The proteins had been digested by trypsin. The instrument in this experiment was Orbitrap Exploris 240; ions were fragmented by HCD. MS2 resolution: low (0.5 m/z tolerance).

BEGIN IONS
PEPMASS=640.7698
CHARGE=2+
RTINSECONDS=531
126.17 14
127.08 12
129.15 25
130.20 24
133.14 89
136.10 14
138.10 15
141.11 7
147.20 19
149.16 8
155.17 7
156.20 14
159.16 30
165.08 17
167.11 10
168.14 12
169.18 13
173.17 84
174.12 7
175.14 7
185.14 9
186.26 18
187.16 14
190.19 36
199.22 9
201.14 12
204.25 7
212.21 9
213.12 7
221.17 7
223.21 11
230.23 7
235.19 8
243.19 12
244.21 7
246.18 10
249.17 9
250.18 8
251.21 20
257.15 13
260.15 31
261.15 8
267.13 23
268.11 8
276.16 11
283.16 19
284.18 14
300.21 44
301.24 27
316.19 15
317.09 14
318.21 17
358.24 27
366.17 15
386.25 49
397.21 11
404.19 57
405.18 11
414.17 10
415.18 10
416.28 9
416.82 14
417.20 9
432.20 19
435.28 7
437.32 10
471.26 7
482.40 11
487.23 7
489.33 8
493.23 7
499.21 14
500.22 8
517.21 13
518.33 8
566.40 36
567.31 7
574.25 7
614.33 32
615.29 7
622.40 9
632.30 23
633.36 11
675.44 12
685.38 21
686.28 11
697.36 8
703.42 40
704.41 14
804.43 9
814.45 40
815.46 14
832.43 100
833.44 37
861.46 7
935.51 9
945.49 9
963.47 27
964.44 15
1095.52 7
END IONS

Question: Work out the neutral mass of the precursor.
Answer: A neutral mass of 1279.525 Da follows from (m/z − 1.00728) × 2.

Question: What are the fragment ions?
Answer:
ion	m/z
y1+	133.14
y2+	190.19
y3+	318.21
b2+	267.13
b3+	404.19
b4+	517.21
b6+	703.42
b7+	832.43
b8+	963.47
y2-NH3+	173.17
y3-H2O+	300.21
y4-NH3+	432.20
b2-H2O+	249.17
b3-H2O+	386.25
b5-H2O+	614.33
b6-H2O+	685.38
b7-H2O+	814.45
b8-H2O+	945.49
a4+	489.33
a7+	804.43
a8+	935.51
b3+ iso1	405.18
b5-H2O+ iso1	615.29
b6-H2O+ iso1	686.28
b6+ iso1	704.41
b7-H2O+ iso1	815.46
b7+ iso1	833.44
b8+ iso1	964.44

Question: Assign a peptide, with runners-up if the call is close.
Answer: EHHLDAEMQGN (prob. 0.99)

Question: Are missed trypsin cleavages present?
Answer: Count: 0.

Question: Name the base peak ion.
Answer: Ion: b7+. m/z: 832.43. Corresponds to the first 7 residues (EHHLDAE), charge 1+.

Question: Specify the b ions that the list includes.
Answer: b2, b3, b4, b6, b7 and b8.